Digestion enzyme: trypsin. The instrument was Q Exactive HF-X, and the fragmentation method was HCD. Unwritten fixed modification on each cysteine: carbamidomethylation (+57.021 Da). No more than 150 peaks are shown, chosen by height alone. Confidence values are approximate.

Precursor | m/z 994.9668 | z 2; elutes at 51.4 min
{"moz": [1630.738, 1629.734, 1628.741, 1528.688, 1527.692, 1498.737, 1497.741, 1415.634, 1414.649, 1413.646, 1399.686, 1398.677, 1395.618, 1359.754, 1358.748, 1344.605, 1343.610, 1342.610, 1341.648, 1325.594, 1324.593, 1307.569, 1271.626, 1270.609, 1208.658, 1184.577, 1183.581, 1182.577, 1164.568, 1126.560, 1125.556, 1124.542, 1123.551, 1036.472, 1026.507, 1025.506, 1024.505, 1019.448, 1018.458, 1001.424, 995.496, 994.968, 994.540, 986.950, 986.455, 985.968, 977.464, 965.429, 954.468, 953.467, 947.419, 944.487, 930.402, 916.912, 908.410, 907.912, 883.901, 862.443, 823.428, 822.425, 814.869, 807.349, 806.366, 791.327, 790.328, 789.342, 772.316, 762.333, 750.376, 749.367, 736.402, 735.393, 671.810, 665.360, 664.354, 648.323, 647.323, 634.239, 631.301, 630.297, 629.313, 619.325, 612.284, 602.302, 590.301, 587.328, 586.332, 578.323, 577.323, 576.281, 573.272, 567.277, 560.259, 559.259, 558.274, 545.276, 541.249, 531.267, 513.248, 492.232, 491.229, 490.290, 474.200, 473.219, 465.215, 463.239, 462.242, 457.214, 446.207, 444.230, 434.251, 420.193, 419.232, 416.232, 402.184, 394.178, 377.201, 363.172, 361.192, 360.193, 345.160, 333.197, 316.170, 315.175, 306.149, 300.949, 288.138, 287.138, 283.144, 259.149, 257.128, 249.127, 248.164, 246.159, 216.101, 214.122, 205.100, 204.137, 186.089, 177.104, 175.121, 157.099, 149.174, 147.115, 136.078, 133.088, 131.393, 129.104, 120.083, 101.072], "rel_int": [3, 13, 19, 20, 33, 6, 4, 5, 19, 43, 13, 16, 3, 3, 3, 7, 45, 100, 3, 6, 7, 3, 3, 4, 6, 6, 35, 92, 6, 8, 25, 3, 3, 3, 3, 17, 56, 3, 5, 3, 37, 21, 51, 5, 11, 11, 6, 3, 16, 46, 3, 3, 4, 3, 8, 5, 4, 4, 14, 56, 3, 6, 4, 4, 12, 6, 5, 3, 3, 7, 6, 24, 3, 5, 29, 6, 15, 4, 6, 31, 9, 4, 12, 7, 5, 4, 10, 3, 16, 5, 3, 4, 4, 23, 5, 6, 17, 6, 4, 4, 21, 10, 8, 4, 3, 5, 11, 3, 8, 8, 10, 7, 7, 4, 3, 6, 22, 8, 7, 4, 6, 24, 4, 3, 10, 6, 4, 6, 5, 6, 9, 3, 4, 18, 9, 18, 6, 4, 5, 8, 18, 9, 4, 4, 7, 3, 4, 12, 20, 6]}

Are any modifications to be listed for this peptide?
No, none.

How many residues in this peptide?
It contains 20 residues.

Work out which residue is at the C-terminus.
Arginine, symbol R.

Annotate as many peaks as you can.
* 1342.610 = y13
* 1182.577 = y12
* 822.425 = y8
* 1024.505 = y10
* 953.467 = y9
* 1343.610 = y13 iso1
* 1413.646 = y14
* 1183.581 = y12 iso1
* 1527.692 = y15
* 630.297 = b7-NH3
* 664.354 = y6
* 1125.556 = y11
* 333.197 = a4
* 735.393 = y7
* 559.259 = b6-NH3
* 377.201 = y3
* 994.968 = p 2+
* 120.083 = imm F
* 1528.688 = y15 iso1
* 1414.649 = y14 iso1
* 1628.741 = y16
* 214.122 = b3
* 175.121 = y1
* 246.159 = y2
* 1025.506 = y10 iso1
* 954.468 = y9 iso1
* 577.323 = y5
* 647.323 = b7
* 823.428 = y8 iso1
* 1629.734 = y16 iso1
* 129.104 = a2
* 790.328 = b8-NH3
* 462.242 = b5
* 986.455 = p-NH3 2+
* 985.968 = p-H2O 2+
* 490.290 = y4
* 306.149 = int. GFT
* 629.313 = b7-H2O
* 157.099 = b2
* 216.101 = int. TN
* 1126.560 = y11 iso1
* 177.104 = int. GF-CO
* 363.172 = int. FTN
* 908.410 = y18-NH3 2+
* 444.230 = b5-H2O
* 420.193 = int. GFTN
* 1324.593 = y13-H2O
* 1344.605 = y13 iso2
* 361.192 = b4
* 789.342 = b8-H2O
* 287.138 = int. TNA
* 807.349 = b8
* 205.100 = int. GF
* 345.160 = int. FTN-H2O
* 736.402 = y7 iso1
* 631.301 = b7-NH3 iso1
* 1164.568 = y12-H2O
* 1325.594 = y13-H2O iso1
* 648.323 = b7 iso1
* 1184.577 = y12 iso2
* 665.360 = y6 iso1
* 558.274 = b6-H2O
* 186.089 = int. NA
* 907.912 = y18-H2O 2+
* 576.281 = b6
* 986.950 = p-NH3 2+ iso1
* 1018.458 = b11-H2O
* 288.138 = int. GFT-H2O
* 806.366 = y16-NH3 2+
* 619.325 = a7
* 791.327 = b8-NH3 iso1
* 560.259 = b6-NH3 iso1
* 671.810 = y13 2+
* 249.127 = int. FT
* 916.912 = y18 2+
* 1630.738 = y16 iso2
* 1036.472 = b11
* 578.323 = y5 iso1
* 1307.569 = b14-H2O
* 1019.448 = b11-NH3
* 947.419 = b10-H2O
* 814.869 = y16 2+
* 965.429 = b10
* 1026.507 = y10 iso2

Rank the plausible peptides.
* GVGFTNACGTAMSASSLMAR 99%

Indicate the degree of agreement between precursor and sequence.
The expected m/z is 994.9530, making the error +13.9 ppm.

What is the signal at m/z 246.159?
That peak, m/z 246.159, is y2: the last 2 residues (AR), charge 1+.

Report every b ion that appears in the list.
b2, b3, b4, b5, b6, b7, b8, b10 and b11.